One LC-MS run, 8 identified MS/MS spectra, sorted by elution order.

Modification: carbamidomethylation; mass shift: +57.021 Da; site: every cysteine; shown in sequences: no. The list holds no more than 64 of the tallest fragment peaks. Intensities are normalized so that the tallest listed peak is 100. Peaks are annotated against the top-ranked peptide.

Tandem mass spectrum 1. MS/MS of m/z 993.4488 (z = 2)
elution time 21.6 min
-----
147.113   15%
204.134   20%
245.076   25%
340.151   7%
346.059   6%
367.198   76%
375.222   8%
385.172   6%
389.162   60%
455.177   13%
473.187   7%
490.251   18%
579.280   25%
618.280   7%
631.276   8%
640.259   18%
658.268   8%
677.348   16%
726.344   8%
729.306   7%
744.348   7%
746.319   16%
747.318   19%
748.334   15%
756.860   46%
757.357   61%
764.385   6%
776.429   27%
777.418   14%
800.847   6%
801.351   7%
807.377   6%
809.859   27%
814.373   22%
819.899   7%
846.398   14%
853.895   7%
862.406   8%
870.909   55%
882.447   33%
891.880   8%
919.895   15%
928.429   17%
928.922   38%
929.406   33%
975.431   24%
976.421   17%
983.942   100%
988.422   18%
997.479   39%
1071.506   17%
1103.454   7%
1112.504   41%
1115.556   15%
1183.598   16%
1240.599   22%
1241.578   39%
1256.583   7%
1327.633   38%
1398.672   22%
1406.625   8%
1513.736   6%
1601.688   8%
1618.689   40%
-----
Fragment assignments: [(147.11, "y1 +K"), (204.13, "y2 +G"), (367.20, "y3 +Y"), (579.28, "y5 +PD"), (726.34, "y6 +F"), (882.45, "y7 +R"), (997.48, "y8 +D"), (1112.50, "y9 +D"), (1240.60, "y10 +K"), (1327.63, "y11 +S"), (1398.67, "y12 +A"), (756.86, "y13++ +N"), (814.37, "y14++ +D"), (870.91, "y15++ +L"), (928.43, "y16++ +D"), (245.08, "b2 +ED"), (473.19, "b4 +LD"), (658.27, "b6 +NA"), (988.42, "b9 +SKD"), (1103.45, "b10 +D"), (1406.63, "b12 +RF"), (1618.69, "b14 +PD"), (809.86, "b14++"), (919.90, "b16++ +YG"), (748.33, "y13-NH3++"), (862.41, "y15-NH3++"), (340.15, "b3-H2O"), (455.18, "b4-H2O"), (640.26, "b6-H2O"), (1601.69, "b14-NH3"), (800.85, "b14-H2O++"), (801.35, "b14-NH3++"), (983.94, "p-H2O++"), (757.36, "y13++ iso1"), (928.92, "y16++ iso1")]
Likeliest peptide: EDLDNASKDDRFPDYGK isolated at M+1, 0.90
Modifications: none
Intensity explained: 67%

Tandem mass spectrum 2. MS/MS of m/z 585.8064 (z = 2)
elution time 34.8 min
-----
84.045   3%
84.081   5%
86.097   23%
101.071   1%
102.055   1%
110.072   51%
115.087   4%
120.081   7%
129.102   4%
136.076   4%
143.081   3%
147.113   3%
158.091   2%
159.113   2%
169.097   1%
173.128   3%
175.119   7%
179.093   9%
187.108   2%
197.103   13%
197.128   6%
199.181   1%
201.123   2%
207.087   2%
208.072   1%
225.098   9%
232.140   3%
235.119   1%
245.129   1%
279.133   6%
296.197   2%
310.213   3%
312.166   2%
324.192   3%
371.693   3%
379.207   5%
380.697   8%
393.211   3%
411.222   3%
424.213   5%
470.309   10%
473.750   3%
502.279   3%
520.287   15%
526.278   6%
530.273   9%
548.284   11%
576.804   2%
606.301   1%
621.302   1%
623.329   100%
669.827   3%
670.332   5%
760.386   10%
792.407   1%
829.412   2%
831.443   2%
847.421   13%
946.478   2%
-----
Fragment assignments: [(175.12, "y1 +R"), (232.14, "y2 +G"), (379.21, "y3 +F"), (526.28, "y4 +F"), (623.33, "y5 +P"), (312.17, "y5++"), (760.39, "y6 +H"), (380.70, "y6++"), (847.42, "y7 +S"), (424.21, "y7++"), (946.48, "y8 +V"), (473.75, "y8++"), (324.19, "b3 +[Gln->pyro-Glu]-QIV"), (411.22, "b4 +S"), (548.28, "b5 +H"), (792.41, "b7 +PF"), (158.09, "y1-NH3"), (606.30, "y5-NH3"), (829.41, "y7-H2O"), (393.21, "b4-H2O"), (530.27, "b5-H2O"), (84.05, "a1"), (197.13, "a2"), (296.20, "a3"), (520.29, "a5"), (576.80, "p-H2O++"), (159.11, "int. VS-CO"), (169.10, "int. VS-H2O"), (187.11, "int. VS"), (197.10, "int. SH-CO"), (207.09, "int. SH-H2O"), (225.10, "int. SH"), (235.12, "int. HP"), (245.13, "int. PF"), (86.10, "imm L/I"), (101.07, "imm Q"), (110.07, "imm H"), (120.08, "imm F")]
Likeliest peptide: [Gln->pyro-Glu]-QIVSHPFFGR, 0.99
Modifications: cyclisation to pyroglutamate on the N-terminus
Intensity explained: 82%

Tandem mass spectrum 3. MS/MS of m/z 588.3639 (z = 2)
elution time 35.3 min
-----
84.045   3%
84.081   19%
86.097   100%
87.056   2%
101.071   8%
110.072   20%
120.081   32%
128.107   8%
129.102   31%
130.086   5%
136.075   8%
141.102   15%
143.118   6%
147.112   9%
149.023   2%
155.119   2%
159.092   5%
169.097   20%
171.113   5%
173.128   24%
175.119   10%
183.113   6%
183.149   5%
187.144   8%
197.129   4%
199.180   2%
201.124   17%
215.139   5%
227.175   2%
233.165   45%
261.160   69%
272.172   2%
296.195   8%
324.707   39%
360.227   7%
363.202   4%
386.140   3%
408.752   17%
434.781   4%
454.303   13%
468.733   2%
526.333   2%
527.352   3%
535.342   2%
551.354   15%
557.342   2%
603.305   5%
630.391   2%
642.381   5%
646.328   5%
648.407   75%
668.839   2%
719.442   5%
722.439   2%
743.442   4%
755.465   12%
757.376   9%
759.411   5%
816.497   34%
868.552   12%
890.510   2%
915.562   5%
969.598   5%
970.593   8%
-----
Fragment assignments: [(147.11, "y1 +K"), (454.30, "y4 +PPL"), (551.35, "y5 +P"), (648.41, "y6 +P"), (324.71, "y6++"), (719.44, "y7 +A"), (816.50, "y8 +P"), (408.75, "y8++"), (915.56, "y9 +V"), (261.16, "b2 +FL"), (360.23, "b3 +V"), (129.10, "y1-H2O"), (130.09, "y1-NH3"), (233.17, "a2"), (141.10, "int. PA-CO"), (169.10, "int. PA"), (197.13, "int. VP"), (363.20, "int. PAPP"), (84.08, "imm K-NH3"), (86.10, "imm L/I"), (120.08, "imm F")]
Likeliest peptide: FLVPAPPPPLK, 0.99
Modifications: none
Intensity explained: 69%

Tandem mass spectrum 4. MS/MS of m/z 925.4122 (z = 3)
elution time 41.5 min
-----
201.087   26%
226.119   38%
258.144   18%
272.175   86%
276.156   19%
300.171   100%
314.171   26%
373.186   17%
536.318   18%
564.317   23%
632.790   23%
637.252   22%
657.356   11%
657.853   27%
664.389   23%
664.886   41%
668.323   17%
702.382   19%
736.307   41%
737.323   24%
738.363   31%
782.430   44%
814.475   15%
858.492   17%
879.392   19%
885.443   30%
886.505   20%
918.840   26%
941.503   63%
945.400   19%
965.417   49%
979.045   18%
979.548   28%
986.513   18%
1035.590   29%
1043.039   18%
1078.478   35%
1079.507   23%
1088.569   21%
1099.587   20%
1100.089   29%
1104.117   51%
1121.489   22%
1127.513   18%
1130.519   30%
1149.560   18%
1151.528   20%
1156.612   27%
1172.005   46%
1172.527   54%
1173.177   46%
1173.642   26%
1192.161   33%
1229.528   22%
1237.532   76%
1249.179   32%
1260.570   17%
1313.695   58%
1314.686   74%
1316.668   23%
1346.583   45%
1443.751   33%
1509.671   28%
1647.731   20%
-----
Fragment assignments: [(276.16, "y2 +EK"), (738.36, "y6"), (885.44, "y7 +F"), (1130.52, "y9 +NM"), (1346.58, "y11 +SE"), (1509.67, "y12 +Y"), (1121.49, "y18++"), (1172.01, "y19++ +T"), (1237.53, "y20++ +M"), (300.17, "b2 +LW"), (1127.51, "b9"), (632.79, "b10++ +H"), (258.14, "y2-H2O"), (272.18, "a2")]
Likeliest peptide: LWMTSGHWQHYSENMFSFEVEK isolated at M+1, 0.90
Modifications: none
Intensity explained: 28%

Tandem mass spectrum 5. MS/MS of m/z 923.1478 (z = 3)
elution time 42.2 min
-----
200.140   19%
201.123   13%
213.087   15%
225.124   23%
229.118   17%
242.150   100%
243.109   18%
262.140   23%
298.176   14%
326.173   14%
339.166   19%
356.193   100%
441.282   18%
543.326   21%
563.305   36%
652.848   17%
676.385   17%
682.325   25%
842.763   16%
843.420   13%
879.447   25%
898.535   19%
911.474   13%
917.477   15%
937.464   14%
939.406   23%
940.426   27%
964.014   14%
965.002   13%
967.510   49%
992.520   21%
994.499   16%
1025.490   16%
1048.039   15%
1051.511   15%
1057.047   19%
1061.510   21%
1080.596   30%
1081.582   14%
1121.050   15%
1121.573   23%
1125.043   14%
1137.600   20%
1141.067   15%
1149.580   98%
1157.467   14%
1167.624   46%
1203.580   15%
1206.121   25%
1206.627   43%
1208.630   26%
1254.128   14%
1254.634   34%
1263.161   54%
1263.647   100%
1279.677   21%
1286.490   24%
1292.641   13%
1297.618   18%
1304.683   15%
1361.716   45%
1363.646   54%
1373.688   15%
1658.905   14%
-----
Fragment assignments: [(262.14, "y2 +DK"), (563.31, "y5 +STL"), (676.39, "y6 +I"), (967.51, "y9 +GAY"), (1080.60, "y10 +L"), (1167.62, "y11 +S"), (1304.68, "y12 +H"), (652.85, "y12++"), (1361.72, "y13 +G"), (1658.91, "y16 +ALL"), (964.01, "y18++ +HM"), (992.52, "y19++ +G"), (1149.58, "y22++ +GEQ"), (1206.12, "y23++ +I"), (242.15, "b2 +IQ"), (356.19, "b3 +N"), (1292.64, "b12"), (1048.04, "y20-NH3++"), (1141.07, "y22-NH3++"), (1254.13, "y24-H2O++"), (1254.63, "y24-NH3++"), (225.12, "b2-NH3"), (339.17, "b3-NH3"), (201.12, "int. SL"), (229.12, "int. LD"), (243.11, "int. QN"), (1206.63, "y23++ iso1")]
Likeliest peptide: IQNIGEQGHMALLGHSLGAYISTLDK isolated at M+1, 0.90
Modifications: none
Intensity explained: 52%

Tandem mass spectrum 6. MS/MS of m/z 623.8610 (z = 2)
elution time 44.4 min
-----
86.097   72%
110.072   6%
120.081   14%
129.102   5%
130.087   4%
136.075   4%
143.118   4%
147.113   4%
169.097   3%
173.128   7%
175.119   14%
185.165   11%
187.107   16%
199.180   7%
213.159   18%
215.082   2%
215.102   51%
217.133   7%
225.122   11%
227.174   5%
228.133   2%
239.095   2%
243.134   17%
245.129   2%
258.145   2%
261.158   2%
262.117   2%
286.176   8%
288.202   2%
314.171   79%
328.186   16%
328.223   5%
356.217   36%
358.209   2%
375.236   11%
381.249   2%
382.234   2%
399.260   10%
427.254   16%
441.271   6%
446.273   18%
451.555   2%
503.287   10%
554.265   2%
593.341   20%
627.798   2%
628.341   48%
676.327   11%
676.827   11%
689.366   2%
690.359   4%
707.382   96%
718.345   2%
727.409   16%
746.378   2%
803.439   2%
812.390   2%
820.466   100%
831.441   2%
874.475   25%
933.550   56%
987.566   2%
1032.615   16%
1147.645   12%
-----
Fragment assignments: [(175.12, "y1 +R"), (288.20, "y2 +L"), (375.24, "y3 +S"), (446.27, "y4 +A"), (593.34, "y5 +F"), (707.38, "y6 +N"), (820.47, "y7 +I"), (933.55, "y8 +L"), (1032.62, "y9 +V"), (1147.65, "y10 +D"), (215.10, "b2 +VD"), (314.17, "b3 +V"), (427.25, "b4 +L"), (358.21, "y3-NH3"), (689.37, "y6-H2O"), (690.36, "y6-NH3"), (803.44, "y7-NH3"), (187.11, "a2"), (286.18, "a3"), (399.26, "a4"), (185.17, "int. VL-CO"), (199.18, "int. LI-CO"), (213.16, "int. VL"), (227.17, "int. LI"), (228.13, "int. IN"), (262.12, "int. NF"), (328.19, "int. DVL"), (441.27, "int. DVLI"), (86.10, "imm L/I"), (120.08, "imm F")]
Likeliest peptide: VDVLINFASLR, 0.99
Modifications: none
Intensity explained: 72%

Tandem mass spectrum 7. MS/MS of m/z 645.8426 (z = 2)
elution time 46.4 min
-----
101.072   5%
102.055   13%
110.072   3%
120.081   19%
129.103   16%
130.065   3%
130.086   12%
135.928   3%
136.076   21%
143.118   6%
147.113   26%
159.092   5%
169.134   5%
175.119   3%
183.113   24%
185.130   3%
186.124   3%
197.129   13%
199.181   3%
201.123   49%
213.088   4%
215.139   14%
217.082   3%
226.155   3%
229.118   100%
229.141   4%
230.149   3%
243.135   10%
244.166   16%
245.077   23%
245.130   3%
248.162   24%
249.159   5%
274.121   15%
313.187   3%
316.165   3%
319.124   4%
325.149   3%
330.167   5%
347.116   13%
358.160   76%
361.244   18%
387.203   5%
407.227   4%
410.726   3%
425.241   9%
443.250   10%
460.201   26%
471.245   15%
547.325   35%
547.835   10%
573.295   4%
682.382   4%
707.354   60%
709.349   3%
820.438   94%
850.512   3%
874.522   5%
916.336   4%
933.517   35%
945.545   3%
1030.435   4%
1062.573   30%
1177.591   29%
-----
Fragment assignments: [(147.11, "y1 +K"), (248.16, "y2 +T"), (361.24, "y3 +L"), (547.33, "y4 +W"), (707.35, "y5 +C"), (820.44, "y6 +I"), (410.73, "y6++"), (933.52, "y7 +I"), (1062.57, "y8 +E"), (1177.59, "y9 +D"), (229.12, "b2 +LD"), (358.16, "b3 +E"), (471.25, "b4 +I"), (129.10, "y1-H2O"), (130.09, "y1-NH3"), (230.15, "y2-H2O"), (201.12, "a2"), (330.17, "a3"), (443.25, "a4"), (197.13, "int. LT-H2O"), (215.14, "int. LT"), (217.08, "int. DE-CO"), (243.14, "int. EI"), (245.08, "int. DE"), (274.12, "int. IC"), (319.12, "int. CW-CO"), (347.12, "int. CW"), (387.20, "int. IIC"), (460.20, "int. ICW"), (102.06, "imm E"), (159.09, "imm W")]
Likeliest peptide: LDEIICWLTK, 0.99
Modifications: only the fixed ones
Intensity explained: 80%

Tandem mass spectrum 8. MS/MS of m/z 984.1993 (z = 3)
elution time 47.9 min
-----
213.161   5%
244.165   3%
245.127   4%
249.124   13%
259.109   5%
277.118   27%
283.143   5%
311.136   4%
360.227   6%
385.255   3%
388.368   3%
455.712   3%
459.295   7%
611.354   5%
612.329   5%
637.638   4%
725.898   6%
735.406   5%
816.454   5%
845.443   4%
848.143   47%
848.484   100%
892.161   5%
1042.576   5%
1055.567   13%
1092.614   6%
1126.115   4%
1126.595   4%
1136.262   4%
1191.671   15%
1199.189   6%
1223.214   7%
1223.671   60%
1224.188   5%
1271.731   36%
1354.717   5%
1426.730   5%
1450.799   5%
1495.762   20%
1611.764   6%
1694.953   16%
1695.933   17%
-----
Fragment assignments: [(459.30, "y4"), (845.44, "y7 +EQE"), (1055.57, "y9 +PI"), (1126.60, "y10 +A"), (1223.67, "y11 +P"), (612.33, "y11++"), (1450.80, "y13 +VK"), (1694.95, "y15 +PF"), (1223.21, "y22++"), (1271.73, "y23++ +P"), (277.12, "b2 +EF"), (259.11, "b2-H2O"), (249.12, "a2")]
Likeliest peptide: EFMPPGLQELIPFVKPAPIEQEPSKK isolated at M+1, 0.90
Modifications: none
Intensity explained: 39%

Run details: This one is from Homo sapiens. The sample: run type: fraction series; strain: Hep3B; material: cells; health: hepatocellular carcinoma; method: Q Exactive, data-dependent LC-MS/MS; fraction: fraction 17. Frag. method: HCD.